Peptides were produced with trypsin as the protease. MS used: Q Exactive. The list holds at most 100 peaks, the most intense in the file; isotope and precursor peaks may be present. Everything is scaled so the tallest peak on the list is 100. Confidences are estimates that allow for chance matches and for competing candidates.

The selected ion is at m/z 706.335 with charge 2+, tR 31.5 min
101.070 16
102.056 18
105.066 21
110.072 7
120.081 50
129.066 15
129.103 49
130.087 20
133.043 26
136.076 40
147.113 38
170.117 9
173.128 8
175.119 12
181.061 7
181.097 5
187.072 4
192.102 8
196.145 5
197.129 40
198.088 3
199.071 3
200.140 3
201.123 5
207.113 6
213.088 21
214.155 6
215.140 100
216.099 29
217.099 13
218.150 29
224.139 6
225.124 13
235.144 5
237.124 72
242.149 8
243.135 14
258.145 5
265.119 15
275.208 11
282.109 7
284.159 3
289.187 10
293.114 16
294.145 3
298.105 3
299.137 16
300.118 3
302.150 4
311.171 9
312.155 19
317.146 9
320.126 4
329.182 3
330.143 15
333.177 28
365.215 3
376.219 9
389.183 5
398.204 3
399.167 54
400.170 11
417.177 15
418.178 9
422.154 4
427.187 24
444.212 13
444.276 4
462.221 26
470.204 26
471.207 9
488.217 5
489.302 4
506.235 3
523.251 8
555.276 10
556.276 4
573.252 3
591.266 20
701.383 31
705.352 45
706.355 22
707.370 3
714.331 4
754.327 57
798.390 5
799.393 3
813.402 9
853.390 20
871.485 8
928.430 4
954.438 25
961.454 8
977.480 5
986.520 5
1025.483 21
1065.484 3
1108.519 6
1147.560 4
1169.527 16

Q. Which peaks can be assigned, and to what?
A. 147.11 (y_1 +K) | 333.18 (y_3 +GE) | 462.22 (y_4 +E) | 591.27 (y_5 +E) | 754.33 (y_6 +Y) | 853.39 (y_7 +V) | 954.44 (y_8 +T) | 1169.53 (y_10 +SQ) | 243.14 (b_2 +EI) | 129.10 (y_1-H2O) | 130.09 (y_1-NH3) | 258.15 (y_2-H2O) | 444.21 (y_4-H2O) | 573.25 (y_5-H2O) | 1065.48 (y_9-NH3) | 225.12 (b_2-H2O) | 312.16 (b_3-H2O) | 102.06 (a_1) | 215.14 (a_2) | 299.14 (internal SQT-H2O) | 311.17 (internal ISQ-H2O) | 317.15 (internal SQT) | 329.18 (internal ISQ) | 422.15 (internal YEE) | 101.07 (imm(Q)) | 136.08 (imm(Y))

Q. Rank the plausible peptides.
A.
1. EISQTVYEEGEK | 99%

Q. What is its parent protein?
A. Ribonuclease Y (rny, A0AA87NRX5, Treponema medium), residues 287 to 298.

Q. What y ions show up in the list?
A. y1, y3, y4, y5, y6, y7, y8 and y10.